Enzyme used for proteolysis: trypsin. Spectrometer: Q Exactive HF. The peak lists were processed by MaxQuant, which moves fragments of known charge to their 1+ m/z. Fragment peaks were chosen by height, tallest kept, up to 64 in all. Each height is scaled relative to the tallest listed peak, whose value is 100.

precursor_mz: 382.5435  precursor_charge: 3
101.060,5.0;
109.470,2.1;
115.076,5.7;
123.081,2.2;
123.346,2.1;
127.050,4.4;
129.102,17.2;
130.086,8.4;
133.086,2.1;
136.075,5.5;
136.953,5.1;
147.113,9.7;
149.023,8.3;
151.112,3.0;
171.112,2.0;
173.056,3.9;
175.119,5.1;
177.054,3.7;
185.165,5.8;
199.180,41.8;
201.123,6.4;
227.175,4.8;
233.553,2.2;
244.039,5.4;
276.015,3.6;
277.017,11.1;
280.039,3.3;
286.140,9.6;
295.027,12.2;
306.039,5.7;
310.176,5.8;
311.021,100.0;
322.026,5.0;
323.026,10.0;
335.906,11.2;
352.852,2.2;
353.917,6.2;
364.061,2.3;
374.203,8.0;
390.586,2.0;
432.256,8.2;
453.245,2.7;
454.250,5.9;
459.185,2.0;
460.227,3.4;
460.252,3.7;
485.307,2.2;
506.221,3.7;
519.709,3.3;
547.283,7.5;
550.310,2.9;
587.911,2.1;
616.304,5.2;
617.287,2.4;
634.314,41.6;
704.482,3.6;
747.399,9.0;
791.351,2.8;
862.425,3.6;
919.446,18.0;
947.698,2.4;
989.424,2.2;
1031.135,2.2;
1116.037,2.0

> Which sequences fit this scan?
- IIGDLSDREK	99%

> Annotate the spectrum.
mz,ion
129.10,y1-H2O
130.09,y1-NH3
147.11,y1
199.18,a2
227.18,b2
286.14,internal-IGD
374.20,y6^2+
432.26,y3
460.23,y8^2+
547.28,y4
616.30,y5-H2O
617.29,y5-NH3
634.31,y5
747.40,y6
862.43,y7
919.45,y8

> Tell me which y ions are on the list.
y1, y3, y4, y5, y6, y7 and y8.

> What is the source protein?
Circadian clock oscillator protein KaiB1 (kaiB1, P74645), residues 76 to 85.

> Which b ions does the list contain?
b2.

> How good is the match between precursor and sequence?
theoretical_mz=382.5435; error=-0.1 ppm.